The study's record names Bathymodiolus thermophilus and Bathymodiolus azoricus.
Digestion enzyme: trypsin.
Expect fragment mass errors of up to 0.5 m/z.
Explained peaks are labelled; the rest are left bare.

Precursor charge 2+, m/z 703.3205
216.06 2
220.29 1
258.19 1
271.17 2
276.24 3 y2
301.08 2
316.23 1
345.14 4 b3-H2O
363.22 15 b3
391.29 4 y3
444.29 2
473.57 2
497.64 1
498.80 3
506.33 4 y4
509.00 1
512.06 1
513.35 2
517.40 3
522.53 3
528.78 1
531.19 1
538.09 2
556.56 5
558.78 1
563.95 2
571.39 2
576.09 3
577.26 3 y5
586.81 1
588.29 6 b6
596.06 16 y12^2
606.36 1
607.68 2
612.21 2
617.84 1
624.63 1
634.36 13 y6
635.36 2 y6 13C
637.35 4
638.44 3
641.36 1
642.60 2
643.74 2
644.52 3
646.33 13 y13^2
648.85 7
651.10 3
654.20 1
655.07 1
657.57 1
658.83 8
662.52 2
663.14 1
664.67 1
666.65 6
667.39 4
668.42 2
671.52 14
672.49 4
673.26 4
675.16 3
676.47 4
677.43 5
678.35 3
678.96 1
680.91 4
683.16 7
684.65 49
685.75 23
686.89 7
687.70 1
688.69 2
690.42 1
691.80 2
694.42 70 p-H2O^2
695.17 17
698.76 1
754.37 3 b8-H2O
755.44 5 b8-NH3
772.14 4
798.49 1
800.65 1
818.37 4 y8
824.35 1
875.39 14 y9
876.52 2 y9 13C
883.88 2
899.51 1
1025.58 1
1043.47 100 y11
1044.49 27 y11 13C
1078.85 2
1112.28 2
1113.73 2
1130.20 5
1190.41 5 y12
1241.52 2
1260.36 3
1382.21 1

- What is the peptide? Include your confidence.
  NTM[Oxidation]PAGIAGADDEK
Reliability: secure

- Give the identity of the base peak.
  The peak at m/z 1043.47 is the ion y11, which here means the last 11 residues (PAGIAGADDEK), charge 1+.

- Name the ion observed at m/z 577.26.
  m/z 577.26 is assigned as y5, that is, the last 5 residues (ADDEK), charge 1+.

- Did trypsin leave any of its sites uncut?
  Zero missed sites.